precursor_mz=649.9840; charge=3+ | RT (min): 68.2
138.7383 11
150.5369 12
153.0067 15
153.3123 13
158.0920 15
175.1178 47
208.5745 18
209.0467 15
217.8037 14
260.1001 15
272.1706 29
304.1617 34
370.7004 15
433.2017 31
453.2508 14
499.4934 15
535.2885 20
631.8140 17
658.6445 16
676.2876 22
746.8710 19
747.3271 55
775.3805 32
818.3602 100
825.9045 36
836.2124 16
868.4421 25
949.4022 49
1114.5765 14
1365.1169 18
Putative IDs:
  QLQSLTSQLMAAQDEER (90%)
Molecular formula: C79H134N24O31S; Calculated monoisotopic mass: 1946.9368 Da; Precursor error: -3.4 ppm; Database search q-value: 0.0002; Protein: Oxygen sensor histidine kinase NreB (NITMOv2_4037, A0A0K2GHM4)
Fragment assignments:
ion	m/z
y1-NH3	158.0920
y1	175.1178
y2	304.1617
y3	433.2017
y5	676.2876
y6	747.3271
y7	818.3602
b8-H2O	868.4421
y8	949.4022

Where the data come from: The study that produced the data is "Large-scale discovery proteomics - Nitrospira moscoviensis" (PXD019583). organism=Nitrospira moscoviensis. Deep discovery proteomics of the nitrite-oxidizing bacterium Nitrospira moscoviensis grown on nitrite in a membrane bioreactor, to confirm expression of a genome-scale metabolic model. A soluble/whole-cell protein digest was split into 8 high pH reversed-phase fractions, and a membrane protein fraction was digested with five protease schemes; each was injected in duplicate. Conditions of this sample: run type: fraction series; strain: M-1; genome: NZ_CP011801.1; material: cells; medium: NOB mineral salts medium with nitrite; setting: membrane bioreactor, steady state; extract: soluble protein fraction, high pH reversed-phase fractionated; fraction: high pH fraction 5. Proteolytic enzyme: trypsin. Analysis was carried out on Q Exactive.